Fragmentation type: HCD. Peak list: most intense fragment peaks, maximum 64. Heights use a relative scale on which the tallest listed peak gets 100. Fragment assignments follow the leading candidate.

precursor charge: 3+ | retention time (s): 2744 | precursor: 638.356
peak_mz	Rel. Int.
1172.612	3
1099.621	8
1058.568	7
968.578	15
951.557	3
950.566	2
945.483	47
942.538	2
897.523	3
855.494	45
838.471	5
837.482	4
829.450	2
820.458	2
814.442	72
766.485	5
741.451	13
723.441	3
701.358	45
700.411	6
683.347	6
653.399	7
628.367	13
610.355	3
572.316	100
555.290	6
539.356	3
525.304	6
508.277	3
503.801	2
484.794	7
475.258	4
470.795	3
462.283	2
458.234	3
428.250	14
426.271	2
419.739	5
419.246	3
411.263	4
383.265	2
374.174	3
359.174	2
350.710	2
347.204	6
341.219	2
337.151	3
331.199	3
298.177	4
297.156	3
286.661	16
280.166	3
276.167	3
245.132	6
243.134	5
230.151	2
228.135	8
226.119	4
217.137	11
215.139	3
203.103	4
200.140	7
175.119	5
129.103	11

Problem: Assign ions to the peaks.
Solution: 175.119 -> y1 +R, 276.167 -> y2 +T, 347.204 -> y3 +A, 475.258 -> y4 +Q, 572.316 -> y5 +P, 286.661 -> y5^2, 701.358 -> y6 +E, 814.442 -> y7 +I, 945.483 -> y8 +M, 1058.568 -> y9 +I, 1172.612 -> y10 +N, 203.103 -> b2 +TT, 331.199 -> b3 +K, 428.250 -> b4 +P, 628.367 -> b6 +SL, 741.451 -> b7 +I, 855.494 -> b8 +N, 968.578 -> b9 +I, 484.794 -> b9^2, 1099.621 -> b10 +M, 458.234 -> y4-NH3, 555.290 -> y5-NH3, 683.347 -> y6-H2O, 610.355 -> b6-H2O, 723.441 -> b7-H2O, 837.482 -> b8-H2O, 838.471 -> b8-NH3, 419.246 -> b8-H2O^2, 419.739 -> b8-NH3^2, 950.566 -> b9-H2O, 951.557 -> b9-NH3, 200.140 -> internal-IN-CO, 215.139 -> internal-IE-CO, 217.137 -> internal-IM-CO, 226.119 -> internal-PQ, 228.135 -> internal-IN, 230.151 -> internal-TK, 243.134 -> internal-IE, 245.132 -> internal-IM, 280.166 -> internal-PSL-H2O, 297.156 -> internal-PQA, 298.177 -> internal-PSL, 341.219 -> internal-LIN, 359.174 -> internal-NIM, 374.174 -> internal-MIE, 411.263 -> internal-PSLI, 426.271 -> internal-KPSL, 525.304 -> internal-PSLIN

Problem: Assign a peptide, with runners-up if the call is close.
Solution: TTKPSLINIMIEPQATR (99%)

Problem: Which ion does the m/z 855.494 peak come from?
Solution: That peak, m/z 855.494, is b8: the first 8 residues (TTKPSLIN), charge 1+.

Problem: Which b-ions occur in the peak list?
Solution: b2, b3, b4, b6, b7, b8, b9 and b10.